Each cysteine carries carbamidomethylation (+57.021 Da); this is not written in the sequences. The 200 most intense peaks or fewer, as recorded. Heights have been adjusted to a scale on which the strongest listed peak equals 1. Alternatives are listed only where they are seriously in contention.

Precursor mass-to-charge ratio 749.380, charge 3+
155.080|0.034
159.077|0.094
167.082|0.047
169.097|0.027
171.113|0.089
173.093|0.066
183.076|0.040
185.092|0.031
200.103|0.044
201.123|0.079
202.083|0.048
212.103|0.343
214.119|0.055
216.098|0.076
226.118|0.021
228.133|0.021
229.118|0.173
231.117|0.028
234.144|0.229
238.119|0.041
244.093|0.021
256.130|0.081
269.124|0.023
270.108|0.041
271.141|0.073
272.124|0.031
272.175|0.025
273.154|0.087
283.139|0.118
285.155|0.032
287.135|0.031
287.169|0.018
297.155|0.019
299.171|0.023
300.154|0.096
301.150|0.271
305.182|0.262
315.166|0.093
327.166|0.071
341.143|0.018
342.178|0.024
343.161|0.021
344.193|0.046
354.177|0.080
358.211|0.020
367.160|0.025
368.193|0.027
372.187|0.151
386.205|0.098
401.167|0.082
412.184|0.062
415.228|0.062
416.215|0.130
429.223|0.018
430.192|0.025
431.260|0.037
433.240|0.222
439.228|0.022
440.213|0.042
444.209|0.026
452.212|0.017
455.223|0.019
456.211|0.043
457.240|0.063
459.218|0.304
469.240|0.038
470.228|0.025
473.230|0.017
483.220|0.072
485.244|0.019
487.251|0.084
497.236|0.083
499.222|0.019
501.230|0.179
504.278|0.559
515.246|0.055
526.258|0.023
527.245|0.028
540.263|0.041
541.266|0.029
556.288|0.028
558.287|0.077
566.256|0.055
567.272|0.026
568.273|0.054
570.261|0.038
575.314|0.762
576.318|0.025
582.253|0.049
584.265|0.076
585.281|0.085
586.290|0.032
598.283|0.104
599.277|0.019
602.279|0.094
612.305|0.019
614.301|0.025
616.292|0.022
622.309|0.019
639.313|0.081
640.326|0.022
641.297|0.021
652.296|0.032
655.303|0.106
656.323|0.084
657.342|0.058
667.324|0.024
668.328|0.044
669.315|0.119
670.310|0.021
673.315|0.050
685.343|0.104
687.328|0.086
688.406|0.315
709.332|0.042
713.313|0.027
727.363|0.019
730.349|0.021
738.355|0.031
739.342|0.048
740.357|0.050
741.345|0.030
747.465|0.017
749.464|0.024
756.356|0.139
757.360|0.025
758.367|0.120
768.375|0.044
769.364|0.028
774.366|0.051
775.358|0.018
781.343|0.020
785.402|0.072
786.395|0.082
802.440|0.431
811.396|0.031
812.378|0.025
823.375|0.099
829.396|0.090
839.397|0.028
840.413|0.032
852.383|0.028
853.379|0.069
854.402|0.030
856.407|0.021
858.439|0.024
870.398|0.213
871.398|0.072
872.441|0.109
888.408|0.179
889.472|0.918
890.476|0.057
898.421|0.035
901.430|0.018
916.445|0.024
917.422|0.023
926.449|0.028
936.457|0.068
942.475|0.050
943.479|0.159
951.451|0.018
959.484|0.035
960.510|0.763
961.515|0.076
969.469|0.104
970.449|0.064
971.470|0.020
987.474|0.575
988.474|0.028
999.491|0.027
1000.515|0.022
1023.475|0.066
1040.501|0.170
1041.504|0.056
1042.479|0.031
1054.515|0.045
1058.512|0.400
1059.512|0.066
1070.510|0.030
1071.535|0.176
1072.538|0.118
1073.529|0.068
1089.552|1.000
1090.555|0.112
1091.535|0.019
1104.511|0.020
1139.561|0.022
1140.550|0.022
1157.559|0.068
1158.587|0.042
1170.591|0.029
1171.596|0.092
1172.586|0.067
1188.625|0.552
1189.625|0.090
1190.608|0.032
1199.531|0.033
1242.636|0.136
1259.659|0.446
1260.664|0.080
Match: ASAAAETATNVAVEASNLAAQASK
Probability: 0.99
Modified residues: none
Theoretical neutral mass: 2245.1186 Da
Explained intensity: 73%
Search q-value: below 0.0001
Measured neutral mass: 2245.118 Da
Peptide ends: one end was not made by the enzyme
Labelled peaks: 234.144: y2 +SK; 305.182: y3 +A; 433.240: y4 +Q; 504.278: y5 +A; 575.314: y6 +A; 688.406: y7 +L; 802.440: y8 +N; 889.472: y9 +S; 960.510: y10 +A; 1089.552: y11 +E; 1188.625: y12 +V; 1259.659: y13 +A; 159.077: b2 +AS; 301.150: b4 +AA; 372.187: b5 +A; 501.230: b6 +E; 602.279: b7 +T; 673.315: b8 +A; 774.366: b9 +T; 888.408: b10 +N; 987.474: b11 +V; 1058.512: b12 +A; 287.169: y3-H2O; 415.228: y4-H2O; 416.215: y4-NH3; 487.251: y5-NH3; 558.287: y6-NH3; 872.441: y9-NH3; 943.479: y10-NH3; 1071.535: y11-H2O; 1171.596: y12-NH3; 1242.636: y13-NH3; 212.103: b3-H2O; 283.139: b4-H2O; 354.177: b5-H2O; 483.220: b6-H2O; 584.265: b7-H2O; 655.303: b8-H2O; 756.356: b9-H2O; 870.398: b10-H2O; 969.469: b11-H2O; 970.449: b11-NH3; 1040.501: b12-H2O; 1139.561: b13-H2O; 1140.550: b13-NH3; 273.154: a4; 344.193: a5; 959.484: a11; 155.080: int. TA-H2O; 171.113: int. VA; 173.093: int. TA; 200.103: int. AQ; 201.123: int. VE-CO; 202.083: int. SN; 214.119: int. NV; 216.098: int. TN; 228.133: int. NL; 229.118: int. VE; 269.124: int. ATN-H2O; 271.141: int. AAQ; 272.124: int. AAE; 285.155: int. NVA; 287.135: int. ATN; 297.155: int. TNV-H2O; 299.171: int. NLA; 300.154: int. AVE; 315.166: int. TNV; 342.178: int. AAQA; 343.161: int. AAAE; 386.205: int. ATNV; 576.318: y6 13C; 757.360: b9-H2O 13C; 871.398: b10-H2O 13C; 890.476: y9 13C; 961.515: y10 13C; 988.474: b11 13C; 1041.504: b12-H2O 13C; 1059.512: b12 13C; 1072.538: y11-H2O 13C; 1090.555: y11 13C; 1189.625: y12 13C; 1260.664: y13 13C

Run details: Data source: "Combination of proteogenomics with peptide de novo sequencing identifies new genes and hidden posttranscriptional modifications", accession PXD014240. The origin of the sample is Sordaria macrospora. Recorded for this sample: strain: R19027 (wild type); genotype: wild type; genome: PRJNA391581; material: mycelium; time: 7 days; medium: BMM liquid medium; method: trypsin digestion, pH 8. The proteins underwent trypsin digestion.